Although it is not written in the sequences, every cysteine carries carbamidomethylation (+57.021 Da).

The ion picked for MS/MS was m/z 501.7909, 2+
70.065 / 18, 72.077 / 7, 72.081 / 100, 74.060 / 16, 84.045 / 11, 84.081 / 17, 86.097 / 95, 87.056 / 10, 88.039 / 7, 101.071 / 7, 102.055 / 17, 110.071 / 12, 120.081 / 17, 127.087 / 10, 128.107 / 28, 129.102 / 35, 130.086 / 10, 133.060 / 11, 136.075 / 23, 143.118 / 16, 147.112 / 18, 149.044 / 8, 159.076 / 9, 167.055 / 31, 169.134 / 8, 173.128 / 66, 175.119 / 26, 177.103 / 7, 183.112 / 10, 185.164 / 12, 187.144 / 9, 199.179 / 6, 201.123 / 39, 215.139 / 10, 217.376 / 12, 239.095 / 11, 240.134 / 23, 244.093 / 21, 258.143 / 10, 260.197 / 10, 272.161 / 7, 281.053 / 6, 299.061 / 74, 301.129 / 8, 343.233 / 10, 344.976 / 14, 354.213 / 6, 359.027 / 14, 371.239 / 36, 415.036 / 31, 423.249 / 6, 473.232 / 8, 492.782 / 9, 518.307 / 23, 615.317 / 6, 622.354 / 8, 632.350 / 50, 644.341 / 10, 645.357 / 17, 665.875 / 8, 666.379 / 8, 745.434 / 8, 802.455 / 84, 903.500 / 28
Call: VTGLNFPVR (99%)
Modifications: none | Mass error: +1.4 ppm | Intensity explained: 50% | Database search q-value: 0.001 | Protein match: sulfate adenylyltransferase (CAUS1442_LOCUS14755, A0A7S0F6Q0) | Residues: 100-108 | Observed mass: 1001.567 Da
Ions assigned:
175.119 → y1
371.239 → y3
518.307 → y4
745.434 → y6
802.455 → y7
903.500 → y8
201.123 → b2
258.143 → b3
354.213 → y3-NH3
183.112 → b2-H2O
240.134 → b3-H2O
615.317 → b6-NH3
173.128 → a2
492.782 → parent-H2O++
159.076 → internal TG
272.161 → internal TGL
70.065 → immonium P
72.081 → immonium V
74.060 → immonium T
86.097 → immonium L/I
87.056 → immonium N
120.081 → immonium F

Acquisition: The sample originates from Craspedostauros australis. The sample: material: frustule (cell wall) extract. Proteolysis was carried out with trypsin. The experiment used Q Exactive HF as its mass spectrometer.